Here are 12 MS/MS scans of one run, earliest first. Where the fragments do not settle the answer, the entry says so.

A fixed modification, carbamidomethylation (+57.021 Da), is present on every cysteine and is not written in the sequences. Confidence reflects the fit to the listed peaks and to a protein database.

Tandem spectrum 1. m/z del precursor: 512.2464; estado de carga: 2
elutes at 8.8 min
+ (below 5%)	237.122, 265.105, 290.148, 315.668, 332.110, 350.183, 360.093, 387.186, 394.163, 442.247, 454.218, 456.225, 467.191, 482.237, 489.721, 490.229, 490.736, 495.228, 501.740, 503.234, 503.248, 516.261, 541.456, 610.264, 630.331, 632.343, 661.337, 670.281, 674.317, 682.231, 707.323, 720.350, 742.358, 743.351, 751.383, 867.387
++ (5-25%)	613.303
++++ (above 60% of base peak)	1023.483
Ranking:
1. TYEPSRDR, probability 80%
2. anything else, probability 20%
Fragment annotation:
1023.483: precursor
613.303: y5-NH3
237.122: a2
630.331: y5
742.358: y6-NH3
315.668: y5^2+
394.163: b3
503.248: precursor-H2O^2+
290.148: y2
516.261: y4-NH3

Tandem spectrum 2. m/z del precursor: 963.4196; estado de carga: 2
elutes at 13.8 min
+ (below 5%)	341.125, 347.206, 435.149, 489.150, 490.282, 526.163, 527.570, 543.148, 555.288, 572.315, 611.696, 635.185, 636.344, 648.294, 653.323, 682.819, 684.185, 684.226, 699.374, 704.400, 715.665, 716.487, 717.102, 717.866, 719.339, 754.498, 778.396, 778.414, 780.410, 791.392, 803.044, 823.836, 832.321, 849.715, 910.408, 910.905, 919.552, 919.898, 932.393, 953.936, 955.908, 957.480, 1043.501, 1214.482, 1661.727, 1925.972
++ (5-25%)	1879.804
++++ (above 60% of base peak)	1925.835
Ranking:
1. TYCHYGTGNYHPQTAR, probability 90%
Elemental formula: C83H116N26O26S
Theoretical neutral mass: 1924.8275 Da
Backbone bonds with an ion: 5 of 15
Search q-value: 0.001
Species: Caulobacter vibrioides
Fragment annotation:
1925.835: precursor
1661.727: y14
555.288: y5-NH3
682.819: y12^2+
1043.501: y9
347.206: y3
572.315: y5
832.321: b14-NH3^2+

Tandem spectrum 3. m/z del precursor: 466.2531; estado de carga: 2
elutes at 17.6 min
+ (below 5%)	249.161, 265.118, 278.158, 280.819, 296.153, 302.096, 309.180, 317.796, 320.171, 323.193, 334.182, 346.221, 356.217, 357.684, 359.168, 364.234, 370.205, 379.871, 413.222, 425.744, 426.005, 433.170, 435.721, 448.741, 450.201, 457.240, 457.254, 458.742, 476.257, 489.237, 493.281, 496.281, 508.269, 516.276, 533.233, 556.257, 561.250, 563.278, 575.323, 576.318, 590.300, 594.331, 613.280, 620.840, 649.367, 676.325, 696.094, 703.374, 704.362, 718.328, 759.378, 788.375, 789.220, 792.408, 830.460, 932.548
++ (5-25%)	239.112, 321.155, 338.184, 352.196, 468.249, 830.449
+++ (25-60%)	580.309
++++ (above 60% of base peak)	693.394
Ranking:
1. THLIEYR, probability 98%
Elemental formula: C42H66N12O12
Theoretical neutral mass: 930.4923 Da
Backbone bonds with an ion: 4 of 6
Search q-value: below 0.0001
Species: Caulobacter vibrioides
Fragment annotation:
693.394: y5
580.309: y4
830.449: y6
352.196: b3
321.155: y2-NH3
338.184: y2
239.112: b2
457.254: precursor-H2O^2+
320.171: y2-H2O
356.217: int. LIE
364.234: int. HLI
563.278: y4-NH3
576.318: b5-H2O
450.201: y3-NH3
334.182: b3-H2O
493.281: int. HLIE
594.331: b5

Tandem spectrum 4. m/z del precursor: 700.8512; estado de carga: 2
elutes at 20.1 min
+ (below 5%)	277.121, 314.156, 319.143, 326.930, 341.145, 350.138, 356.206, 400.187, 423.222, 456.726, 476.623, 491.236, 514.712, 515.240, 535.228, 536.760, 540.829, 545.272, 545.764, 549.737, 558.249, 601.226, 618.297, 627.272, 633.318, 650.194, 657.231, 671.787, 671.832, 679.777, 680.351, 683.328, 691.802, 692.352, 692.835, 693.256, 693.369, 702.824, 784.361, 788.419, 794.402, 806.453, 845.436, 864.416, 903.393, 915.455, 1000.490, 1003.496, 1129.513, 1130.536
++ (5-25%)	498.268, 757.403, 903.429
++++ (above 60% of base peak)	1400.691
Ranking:
1. AAGRFEGVDPEPR, probability 90%
Elemental formula: C60H93N19O20
Theoretical neutral mass: 1399.6844 Da
Backbone bonds with an ion: 5 of 12
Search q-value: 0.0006
Species: Caulobacter vibrioides
Fragment annotation:
1400.691: precursor
498.268: y4
903.429: b9
1000.490: b10
1129.513: b11
356.206: b4
788.419: b8

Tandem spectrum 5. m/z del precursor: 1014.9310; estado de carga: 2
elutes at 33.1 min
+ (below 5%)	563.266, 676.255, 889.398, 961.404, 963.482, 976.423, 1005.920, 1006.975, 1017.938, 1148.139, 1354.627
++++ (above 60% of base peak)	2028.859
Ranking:
1. HDYMQTFGVDSNADICR, probability 60%
2. anything else, probability 40%
Fragment annotation:
2028.859: precursor
563.266: y4
1354.627: y12
1005.920: precursor-H2O^2+

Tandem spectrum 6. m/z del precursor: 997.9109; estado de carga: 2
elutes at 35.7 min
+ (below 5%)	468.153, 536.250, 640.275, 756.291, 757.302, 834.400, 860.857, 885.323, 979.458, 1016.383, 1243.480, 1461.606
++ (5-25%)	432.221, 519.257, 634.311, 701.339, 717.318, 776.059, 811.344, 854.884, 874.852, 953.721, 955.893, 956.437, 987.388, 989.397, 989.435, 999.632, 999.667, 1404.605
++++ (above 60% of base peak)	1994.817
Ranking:
1. ETGM(+15.99)SAYEMMLSESQER, probability 65%
2. ETGMSAYEM(+15.99)MLSESQER, probability 20%
Species: Caulobacter vibrioides
Fragment annotation under the best match:
1994.817: precursor
519.257: y4
989.397: precursor-NH3^2+
432.221: y3
717.318: y6-H2O
756.291: b7
979.458: y8
1016.383: b9
885.323: b8

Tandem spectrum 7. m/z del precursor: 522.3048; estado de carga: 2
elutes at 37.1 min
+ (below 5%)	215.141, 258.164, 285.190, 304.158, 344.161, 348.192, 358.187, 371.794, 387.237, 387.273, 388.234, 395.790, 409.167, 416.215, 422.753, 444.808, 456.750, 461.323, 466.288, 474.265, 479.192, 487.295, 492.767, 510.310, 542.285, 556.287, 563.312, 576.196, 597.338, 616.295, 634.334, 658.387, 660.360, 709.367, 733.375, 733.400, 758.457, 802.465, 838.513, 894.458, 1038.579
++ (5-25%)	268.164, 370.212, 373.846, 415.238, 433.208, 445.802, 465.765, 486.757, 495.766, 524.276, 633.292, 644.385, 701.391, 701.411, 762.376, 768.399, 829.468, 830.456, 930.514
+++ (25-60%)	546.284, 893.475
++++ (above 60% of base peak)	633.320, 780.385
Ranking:
1. LTGAGWALVR, probability 90%
Elemental formula: C48H78N14O12
Theoretical neutral mass: 1042.5924 Da
Backbone bonds with an ion: 5 of 9
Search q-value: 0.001
Species: Caulobacter vibrioides
Fragment annotation:
829.468: y8
644.385: y5
701.411: y6
930.514: y9
465.765: y9^2+
415.238: y8^2+
215.141: b2
387.273: y3
456.750: y9-H2O^2+

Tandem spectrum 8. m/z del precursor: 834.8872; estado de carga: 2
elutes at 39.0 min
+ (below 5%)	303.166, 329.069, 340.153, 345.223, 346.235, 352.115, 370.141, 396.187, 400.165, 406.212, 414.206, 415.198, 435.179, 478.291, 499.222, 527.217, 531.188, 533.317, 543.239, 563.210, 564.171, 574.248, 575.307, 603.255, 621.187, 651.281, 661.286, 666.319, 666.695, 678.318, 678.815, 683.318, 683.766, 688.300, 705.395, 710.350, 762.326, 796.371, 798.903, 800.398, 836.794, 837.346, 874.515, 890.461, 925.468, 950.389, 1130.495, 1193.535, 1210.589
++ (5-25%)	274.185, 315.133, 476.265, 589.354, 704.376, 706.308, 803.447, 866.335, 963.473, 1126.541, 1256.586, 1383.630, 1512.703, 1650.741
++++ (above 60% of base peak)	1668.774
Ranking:
1. VGEQEYCVDIMAVR, probability 99%
Elemental formula: C70H113N19O24S2
Theoretical neutral mass: 1667.7647 Da
Backbone bonds with an ion: 11 of 13
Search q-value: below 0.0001
Species: Caulobacter vibrioides
Fragment annotation:
1668.774: precursor
476.265: y4
803.447: y7
704.376: y6
963.473: y8
1126.541: y9
706.308: b6
1383.630: y11
274.185: y2
866.335: b7
589.354: y5
315.133: int. GEQ
1512.703: y12
543.239: b5
414.206: b4
683.318: y11-H2O^2+
345.223: y3
1193.535: b10
688.300: b6-H2O
396.187: b4-H2O

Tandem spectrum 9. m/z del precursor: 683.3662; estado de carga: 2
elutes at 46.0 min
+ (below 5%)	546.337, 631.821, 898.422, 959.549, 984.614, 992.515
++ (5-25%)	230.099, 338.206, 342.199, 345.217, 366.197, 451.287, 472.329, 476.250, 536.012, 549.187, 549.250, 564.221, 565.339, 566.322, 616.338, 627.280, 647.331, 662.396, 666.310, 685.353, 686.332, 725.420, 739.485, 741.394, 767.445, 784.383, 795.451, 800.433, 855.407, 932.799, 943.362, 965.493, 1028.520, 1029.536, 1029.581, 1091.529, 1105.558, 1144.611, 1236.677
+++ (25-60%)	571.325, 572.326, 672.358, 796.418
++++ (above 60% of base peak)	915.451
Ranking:
1. (-17.03)-QILIDQTPEGLR, probability 90%
Elemental formula: C60H100N16O20
Theoretical neutral mass: 1364.7300 Da
Backbone bonds with an ion: 5 of 11
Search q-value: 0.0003
Species: Caulobacter vibrioides
Fragment annotation:
915.451: y8
571.325: y5
672.358: y6
566.322: b5
342.199: int. LID
451.287: b4
338.206: b3
800.433: y7
1028.520: y9
1236.677: y11-H2O
898.422: y8-NH3

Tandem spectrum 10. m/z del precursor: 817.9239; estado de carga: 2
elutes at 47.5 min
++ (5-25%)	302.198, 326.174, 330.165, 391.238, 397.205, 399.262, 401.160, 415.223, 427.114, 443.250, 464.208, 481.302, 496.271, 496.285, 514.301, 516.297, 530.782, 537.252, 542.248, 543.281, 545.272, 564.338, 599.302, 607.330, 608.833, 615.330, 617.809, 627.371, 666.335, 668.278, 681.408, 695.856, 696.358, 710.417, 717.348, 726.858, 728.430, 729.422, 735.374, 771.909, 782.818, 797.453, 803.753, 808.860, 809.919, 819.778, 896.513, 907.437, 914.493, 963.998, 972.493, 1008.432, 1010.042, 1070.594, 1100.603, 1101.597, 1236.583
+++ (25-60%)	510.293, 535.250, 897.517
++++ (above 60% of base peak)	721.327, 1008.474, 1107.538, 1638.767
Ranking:
1. ALITEVTSVWASSDR, probability 99%
Elemental formula: C71H115N19O25
Theoretical neutral mass: 1633.8312 Da
Backbone bonds with an ion: 7 of 14
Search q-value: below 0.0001
Species: Caulobacter vibrioides
Fragment annotation:
1107.538: y10
1008.474: y9
721.327: y6
535.250: y5
510.293: b5-H2O
896.513: b9-H2O
907.437: y8
710.417: b7-H2O
717.348: y13-NH3^2+
399.262: b4
627.371: b6
443.250: int. ITEV
545.272: y10-H2O^2+
464.208: y4
728.430: b7
797.453: b8-H2O
1236.583: y11
330.165: int. TEV
1100.603: b10

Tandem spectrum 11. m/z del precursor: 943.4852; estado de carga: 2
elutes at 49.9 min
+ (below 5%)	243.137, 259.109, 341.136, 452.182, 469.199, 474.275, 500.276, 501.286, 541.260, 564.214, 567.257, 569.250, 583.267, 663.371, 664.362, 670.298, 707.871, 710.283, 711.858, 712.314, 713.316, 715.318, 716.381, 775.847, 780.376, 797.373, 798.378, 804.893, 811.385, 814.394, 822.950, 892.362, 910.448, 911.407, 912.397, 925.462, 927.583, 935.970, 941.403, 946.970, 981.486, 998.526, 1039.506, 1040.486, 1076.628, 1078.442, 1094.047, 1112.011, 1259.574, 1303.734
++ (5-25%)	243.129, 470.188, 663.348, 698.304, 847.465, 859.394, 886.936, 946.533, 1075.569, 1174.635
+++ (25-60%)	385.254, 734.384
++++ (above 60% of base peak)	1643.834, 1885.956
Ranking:
1. IEPDQEVEVLAYDLPR, probability 99%
Elemental formula: C84H132N20O29
Theoretical neutral mass: 1884.9469 Da
Backbone bonds with an ion: 12 of 15
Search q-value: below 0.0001
Species: Caulobacter vibrioides
Fragment annotation:
1643.834: y14
1885.956: precursor
734.384: y6
385.254: y3
470.188: int. EPDQ
847.465: y7
663.348: y5
946.533: y8
1174.635: y10
886.936: y15^2+
1075.569: y9
583.267: b5
500.276: y4
1039.506: b9
716.381: y12^2+
811.385: b7
707.871: y12-NH3^2+
243.137: b2
712.314: b6

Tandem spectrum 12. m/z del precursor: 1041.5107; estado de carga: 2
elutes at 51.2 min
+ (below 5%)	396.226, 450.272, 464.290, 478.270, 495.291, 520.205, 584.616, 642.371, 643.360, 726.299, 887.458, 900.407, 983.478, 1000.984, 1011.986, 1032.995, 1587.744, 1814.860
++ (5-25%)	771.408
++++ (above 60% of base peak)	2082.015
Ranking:
1. GPIQVFEGGDVQEFDFVAK, probability 90%
Elemental formula: C96H140N22O30
Theoretical neutral mass: 2081.0106 Da
Backbone bonds with an ion: 7 of 18
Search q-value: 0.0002
Species: Caulobacter vibrioides
Fragment annotation:
771.408: b7
1814.860: y16
1032.995: precursor-NH3^2+
495.291: b5
478.270: b5-NH3
396.226: b4
983.478: y8
642.371: b6
464.290: y4
1587.744: y14

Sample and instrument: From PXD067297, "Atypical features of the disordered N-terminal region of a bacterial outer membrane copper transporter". organism=Caulobacter vibrioides NA1000. Experimental condition: strain: NA1000; medium: PYE. Proteolysis was carried out with trypsin. Note that the instrument was timsTOF Pro.